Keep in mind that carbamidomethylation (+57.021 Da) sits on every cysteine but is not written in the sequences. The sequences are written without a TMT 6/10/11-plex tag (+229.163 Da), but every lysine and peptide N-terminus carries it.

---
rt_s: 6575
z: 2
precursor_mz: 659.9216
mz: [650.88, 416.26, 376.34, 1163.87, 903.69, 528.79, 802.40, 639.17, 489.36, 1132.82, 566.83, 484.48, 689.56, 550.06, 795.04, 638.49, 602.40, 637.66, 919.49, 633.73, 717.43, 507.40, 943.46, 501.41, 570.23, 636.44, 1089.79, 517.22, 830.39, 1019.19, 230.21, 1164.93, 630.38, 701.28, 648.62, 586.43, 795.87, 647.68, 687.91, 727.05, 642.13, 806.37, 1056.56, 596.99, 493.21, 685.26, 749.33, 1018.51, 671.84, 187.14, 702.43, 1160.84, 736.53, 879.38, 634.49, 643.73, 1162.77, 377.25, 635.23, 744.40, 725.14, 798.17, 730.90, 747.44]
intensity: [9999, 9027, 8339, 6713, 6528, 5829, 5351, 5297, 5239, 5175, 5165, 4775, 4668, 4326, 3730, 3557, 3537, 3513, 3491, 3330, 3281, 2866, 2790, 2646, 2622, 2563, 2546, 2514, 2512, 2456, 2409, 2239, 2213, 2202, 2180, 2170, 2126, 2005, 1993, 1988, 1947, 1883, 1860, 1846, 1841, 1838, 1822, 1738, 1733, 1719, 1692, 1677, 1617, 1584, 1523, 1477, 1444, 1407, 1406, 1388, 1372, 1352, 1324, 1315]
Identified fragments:
- precursor-H2O 2+, 650.88
- b2, 416.26
- y1, 376.34
- y6, 903.69
- y5, 802.40
- y2 or a3, 489.36
- y4, 689.56
- y3, 602.40
- b5, 717.43
- b7, 943.46
- b3, 517.22
- b6, 830.39
- b4, 630.38
- y7, 1018.51
- y1 isotope, 377.25
Best match: ADTLSLLK - 0.99
Elemental formula: C54[13C]8H109N11[15N]2O17
Monoisotopic mass: 1317.8273 Da
Precursor error: +1.0 ppm
Explained intensity: 36%
Cleavages seen: 7 of 7
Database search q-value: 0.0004
Source protein: FYVE-type domain-containing protein (PAPYR_1797, A0ABQ8UWE9)
Protein positions: 409-416
Species: Paratrimastix pyriformis
Neutral mass: 1317.829 Da

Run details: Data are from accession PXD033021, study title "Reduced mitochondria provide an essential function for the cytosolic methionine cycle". Biological source: Paratrimastix pyriformis. The sample: material: cells; tmt channels: differential centrifugation subcellular fractions (LOPIT). Enzymatic digestion was performed using trypsin. Fragmentation was carried out by CID, with Orbitrap Fusion as the instrument. Fragments were measured at unit resolution, so match them within 0.5 m/z.